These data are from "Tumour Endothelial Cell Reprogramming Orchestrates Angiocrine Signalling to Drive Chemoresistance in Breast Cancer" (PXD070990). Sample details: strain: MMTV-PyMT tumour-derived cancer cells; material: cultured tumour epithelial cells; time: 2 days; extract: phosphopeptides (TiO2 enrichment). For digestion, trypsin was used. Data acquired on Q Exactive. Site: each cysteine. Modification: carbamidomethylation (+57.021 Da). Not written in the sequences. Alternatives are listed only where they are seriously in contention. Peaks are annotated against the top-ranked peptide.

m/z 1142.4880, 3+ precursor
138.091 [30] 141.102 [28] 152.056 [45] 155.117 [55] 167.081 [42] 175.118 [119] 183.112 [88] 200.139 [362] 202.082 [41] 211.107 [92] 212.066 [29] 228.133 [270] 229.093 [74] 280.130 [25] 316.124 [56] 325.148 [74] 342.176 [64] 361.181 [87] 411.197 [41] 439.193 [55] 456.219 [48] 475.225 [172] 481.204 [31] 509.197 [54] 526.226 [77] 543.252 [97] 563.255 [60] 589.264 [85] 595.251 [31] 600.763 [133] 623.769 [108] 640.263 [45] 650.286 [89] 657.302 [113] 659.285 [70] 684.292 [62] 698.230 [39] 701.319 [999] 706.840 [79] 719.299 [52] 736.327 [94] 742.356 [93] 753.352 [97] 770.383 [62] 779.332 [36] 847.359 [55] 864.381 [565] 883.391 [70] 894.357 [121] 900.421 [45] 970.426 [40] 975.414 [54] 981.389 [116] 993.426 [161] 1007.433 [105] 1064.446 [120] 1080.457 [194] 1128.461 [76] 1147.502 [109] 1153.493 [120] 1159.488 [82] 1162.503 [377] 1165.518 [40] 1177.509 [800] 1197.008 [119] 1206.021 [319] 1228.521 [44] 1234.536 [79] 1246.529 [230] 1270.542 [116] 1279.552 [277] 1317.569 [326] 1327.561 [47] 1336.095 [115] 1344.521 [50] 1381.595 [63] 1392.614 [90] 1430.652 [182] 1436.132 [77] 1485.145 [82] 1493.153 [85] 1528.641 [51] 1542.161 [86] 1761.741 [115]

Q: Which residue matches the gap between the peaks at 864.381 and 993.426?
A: Here the gap is 129.045, a match for glutamate (E) with its residue mass of 129.043.

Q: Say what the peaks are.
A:
| m/z | ion |
|---|---|
| 175.118 | y1 +R |
| 361.181 | y3 +GE |
| 475.225 | y4 +N |
| 701.319 | y6 +PE |
| 864.381 | y7 +Y |
| 993.426 | y8 +E |
| 1080.457 | y9 +S |
| 1177.509 | y10 +P |
| 589.264 | y10++ |
| 1344.521 | y11 +S[Phospho] |
| 1528.641 | y13 +LA |
| 228.133 | b2 +NL |
| 342.176 | b3 +N |
| 456.219 | b4 +N |
| 543.252 | b5 +S |
| 770.383 | b7 +NL |
| 684.292 | y6-NH3 |
| 847.359 | y7-NH3 |
| 975.414 | y8-H2O |
| 1159.488 | y10-H2O |
| 1246.529 | y11-H3PO4 |
| 623.769 | y11-H3PO4++ |
| 1317.569 | y12-H3PO4 |
| 659.285 | y12-H3PO4++ |
| 1430.652 | y13-H3PO4 |
| 1761.741 | y16-H3PO4 |
| 1007.433 | y18-H3PO4++ |
| 1064.446 | y19-H3PO4++ |
| 1162.503 | y21-H3PO4++ |
| 1206.021 | y22-H3PO4++ |
| 1279.552 | y23-H3PO4++ |
| 1336.095 | y24-H3PO4++ |
| 211.107 | b2-NH3 |
| 325.148 | b3-NH3 |
| 439.193 | b4-NH3 |
| 526.226 | b5-NH3 |
| 640.263 | b6-NH3 |
| 753.352 | b7-NH3 |
| 900.421 | b8-NH3 |
| 883.391 | b16-NH3++ |
| 200.139 | a2 |
| 202.082 | internal-NS |
| 229.093 | internal-NN |
| 316.124 | internal-NNS |
| 563.255 | internal-PVNHD |
| 650.286 | internal-PVNHDS |

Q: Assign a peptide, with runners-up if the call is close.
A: NLNNSNLFSPVNHDSEDLAS[Phospho]PSEYPENGER (confident)

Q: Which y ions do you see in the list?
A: y1, y3, y4, y6, y7, y8, y9, y10, y11 and y13.